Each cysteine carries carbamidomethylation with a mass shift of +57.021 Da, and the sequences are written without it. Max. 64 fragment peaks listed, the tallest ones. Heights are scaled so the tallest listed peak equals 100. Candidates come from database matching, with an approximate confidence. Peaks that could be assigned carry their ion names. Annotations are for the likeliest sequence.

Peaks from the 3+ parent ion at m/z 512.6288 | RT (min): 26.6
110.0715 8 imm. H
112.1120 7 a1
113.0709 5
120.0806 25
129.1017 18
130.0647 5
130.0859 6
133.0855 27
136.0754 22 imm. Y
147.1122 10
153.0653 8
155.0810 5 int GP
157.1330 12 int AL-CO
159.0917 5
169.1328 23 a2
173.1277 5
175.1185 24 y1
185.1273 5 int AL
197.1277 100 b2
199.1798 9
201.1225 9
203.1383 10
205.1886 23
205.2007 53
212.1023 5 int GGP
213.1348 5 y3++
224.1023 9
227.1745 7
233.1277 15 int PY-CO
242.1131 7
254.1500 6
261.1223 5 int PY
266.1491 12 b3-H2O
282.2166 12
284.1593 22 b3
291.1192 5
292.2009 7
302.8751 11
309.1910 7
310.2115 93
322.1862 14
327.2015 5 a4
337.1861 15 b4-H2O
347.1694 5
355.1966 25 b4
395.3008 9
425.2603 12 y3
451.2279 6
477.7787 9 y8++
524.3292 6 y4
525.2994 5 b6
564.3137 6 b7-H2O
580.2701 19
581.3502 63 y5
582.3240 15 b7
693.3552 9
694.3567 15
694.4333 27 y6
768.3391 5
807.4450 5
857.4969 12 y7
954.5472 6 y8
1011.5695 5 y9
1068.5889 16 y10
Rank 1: [+26.0157]-LGSALGGPYLGVHLR (highly likely, 85%)
Modified residues: an acetaldehyde adduct on the N-terminus; Calculated mass: 1534.8620 Da; Precursor mass error: +1.7 ppm; Explained intensity: 52%; Source protein: GDP-fucose protein O-fucosyltransferase 2 (Pofut2, Q8VHI3); Protein positions: 280-294; Order taken from the database: L1-G2, H13-L14

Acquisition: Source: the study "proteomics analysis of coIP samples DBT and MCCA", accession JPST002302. Sample origin: Mus musculus. The sample: treatment: anti-MCCA antibody pull-down. Protease used: trypsin. Instrument and fragmentation method: Q Exactive, HCD.